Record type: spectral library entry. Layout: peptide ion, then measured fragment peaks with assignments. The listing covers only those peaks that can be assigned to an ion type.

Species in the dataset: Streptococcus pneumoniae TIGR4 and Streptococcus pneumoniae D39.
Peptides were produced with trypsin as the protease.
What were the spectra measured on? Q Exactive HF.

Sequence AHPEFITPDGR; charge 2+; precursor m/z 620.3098
86.098 1 imm. L/I
110.071 11 imm. H
120.081 1 imm. F
158.093 1 y1-17
175.119 3 y1
181.108 31 a2
199.108 9 internal-TP
209.103 100 b2
227.102 14 internal-PE
232.140 36 y2
235.118 1 internal-HP
374.170 12 internal-PEF
427.198 4 y4-17
444.220 9 y4
516.257 3 y9^2
545.267 9 y5
575.785 2 y10-18^2
658.348 8 y6
805.422 20 y7
934.461 6 y8
1031.515 43 y9
Certainty: 0.99

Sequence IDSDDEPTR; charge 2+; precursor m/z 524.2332
86.097 100 imm. L/I
102.056 5 imm. E
175.119 17 y1
201.123 23 a2
229.119 23 b2
356.190 11 y3-17
373.221 25 y3
502.265 29 y4
617.281 19 y5
819.344 15 y7
934.359 15 y8
Certainty: 0.99